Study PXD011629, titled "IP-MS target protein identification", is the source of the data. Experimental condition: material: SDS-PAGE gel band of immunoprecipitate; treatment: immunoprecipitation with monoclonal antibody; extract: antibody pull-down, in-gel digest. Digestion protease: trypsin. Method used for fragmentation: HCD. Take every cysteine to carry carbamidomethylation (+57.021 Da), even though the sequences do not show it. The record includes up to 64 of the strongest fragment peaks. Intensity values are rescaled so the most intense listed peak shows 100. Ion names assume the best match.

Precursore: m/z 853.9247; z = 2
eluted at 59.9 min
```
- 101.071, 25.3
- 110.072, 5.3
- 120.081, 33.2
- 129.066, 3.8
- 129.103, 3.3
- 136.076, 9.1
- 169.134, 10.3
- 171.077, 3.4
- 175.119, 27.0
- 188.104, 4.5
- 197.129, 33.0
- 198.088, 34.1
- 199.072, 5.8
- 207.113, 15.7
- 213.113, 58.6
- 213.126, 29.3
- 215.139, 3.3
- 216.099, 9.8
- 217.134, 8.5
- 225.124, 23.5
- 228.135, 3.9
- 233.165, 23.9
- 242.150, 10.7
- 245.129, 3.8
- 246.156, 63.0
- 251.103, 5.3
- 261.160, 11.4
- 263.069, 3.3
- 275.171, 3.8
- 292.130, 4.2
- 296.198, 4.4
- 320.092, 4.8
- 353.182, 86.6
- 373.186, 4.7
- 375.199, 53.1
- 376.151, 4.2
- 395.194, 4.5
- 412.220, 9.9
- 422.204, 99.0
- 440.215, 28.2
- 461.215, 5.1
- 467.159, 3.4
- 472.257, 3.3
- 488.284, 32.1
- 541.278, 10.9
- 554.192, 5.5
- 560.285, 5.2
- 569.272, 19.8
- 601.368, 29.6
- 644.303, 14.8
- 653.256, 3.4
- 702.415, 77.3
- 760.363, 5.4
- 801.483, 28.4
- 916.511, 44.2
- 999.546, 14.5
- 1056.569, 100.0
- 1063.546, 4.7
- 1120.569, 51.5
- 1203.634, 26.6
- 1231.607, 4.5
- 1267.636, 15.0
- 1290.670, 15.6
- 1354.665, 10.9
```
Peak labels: 175.12 (y(1)), 246.16 (y(2)), 375.20 (y(3)), 488.28 (y(4)), 601.37 (y(5)), 702.42 (y(6)), 801.48 (y(7)), 916.51 (y(8)), 1063.55 (y(9)), 1120.57 (y(10)), 1267.64 (y(11)), 1354.67 (y(12)), 225.12 (b(2)), 353.18 (b(3)), 440.22 (b(4)), 644.30 (b(6)), 999.55 (y(9)-CH4SO), 1056.57 (y(10)-CH4SO), 1203.63 (y(11)-CH4SO), 1290.67 (y(12)-CH4SO), 207.11 (b(2)-H2O), 422.20 (b(4)-H2O), 569.27 (b(5)-H2O), 197.13 (a(2)), 412.22 (a(4)), 188.10 (QS-CO internal), 198.09 (QS-H2O internal), 215.14 (TL internal), 216.10 (QS internal), 242.15 (LQ internal), 263.07 (M(+15.99)D internal), 292.13 (SFG internal), 320.09 (GM(+15.99)D internal), 467.16 (FGM(+15.99)D internal), 101.07 (imm. Q), 120.08 (imm. F)
Proposed peptides:
1. (-17.03)-QLQSFGM(+15.99)DVTLLEAR, almost certain, 99%
Mods: cyclisation to pyroglutamate on the N-terminus and oxidation on M7 | Monoisotopic mass: 1705.8345 Da | Share of listed intensity explained: 81% | Source protein: Lysine-specific histone demethylase 1A (KDM1A, O60341) | Protein's organism: Homo sapiens | Precursor neutral mass: 1705.835 Da | Residues whose order the peaks leave open: Q1-L2